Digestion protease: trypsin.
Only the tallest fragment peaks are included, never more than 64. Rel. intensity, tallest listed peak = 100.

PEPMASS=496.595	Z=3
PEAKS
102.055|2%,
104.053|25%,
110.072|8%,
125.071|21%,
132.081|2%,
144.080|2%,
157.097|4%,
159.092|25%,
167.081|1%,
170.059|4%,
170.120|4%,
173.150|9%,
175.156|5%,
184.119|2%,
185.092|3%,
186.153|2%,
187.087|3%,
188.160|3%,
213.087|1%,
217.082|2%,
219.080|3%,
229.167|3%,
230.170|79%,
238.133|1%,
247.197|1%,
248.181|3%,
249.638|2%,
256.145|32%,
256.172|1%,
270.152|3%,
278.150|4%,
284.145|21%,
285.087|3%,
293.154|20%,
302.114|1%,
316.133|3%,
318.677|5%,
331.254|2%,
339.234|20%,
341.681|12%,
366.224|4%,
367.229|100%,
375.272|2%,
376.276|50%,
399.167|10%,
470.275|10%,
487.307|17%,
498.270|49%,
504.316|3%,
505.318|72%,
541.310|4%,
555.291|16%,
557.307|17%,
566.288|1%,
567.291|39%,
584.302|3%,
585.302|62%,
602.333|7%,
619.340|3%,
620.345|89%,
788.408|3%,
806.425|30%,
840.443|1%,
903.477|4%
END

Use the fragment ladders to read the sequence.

The precursor sits at m/z 496.595 with charge 3+, so the neutral mass is 1486.763 Da.

Here is the y series, read from the C-terminus and starting from water plus a proton (19.018):
y1 376.276: +357.258 = K(+229.16)
y2 505.318: +129.042 = E
y3 620.345: +115.027 = D
y4 806.425: +186.080 = W
y5 903.477: +97.052 = P
From the final y ion to the whole peptide (MH+): 584.29 = a stretch of undetermined residues

b fragments, read from the N-terminus, starting with one proton (1.007):
b1 367.229: +366.222 = H with the terminal +229.16
b2 498.270: +131.041 = M
b3 585.302: +87.032 = S

Record: peptide (tmt)-HMSPWDEK(tmt), matched; mass 1486.764 Da, calculated.

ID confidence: 0.99
Annotated peaks: E immonium 102.06, M immonium 104.05, H immonium 110.07, int SP-CO 157.10, W immonium 159.09, int SP-H2O 167.08, b1++ 184.12, int SP 185.09, int MS 219.08, cleaved tag 230.17, b2++ 249.64, b3++ 293.15, int WD 302.11, int MSP 316.13, a1 339.23, b4++ 341.68, b1 367.23, y1 376.28, int PWD 399.17, a2 470.28, y2-H2O 487.31, b2 498.27, y2 505.32, a3 557.31, b3-H2O 567.29, b3 585.30, y3-H2O 602.33, y3 620.35, y4-H2O 788.41, y4 806.43, y5 903.48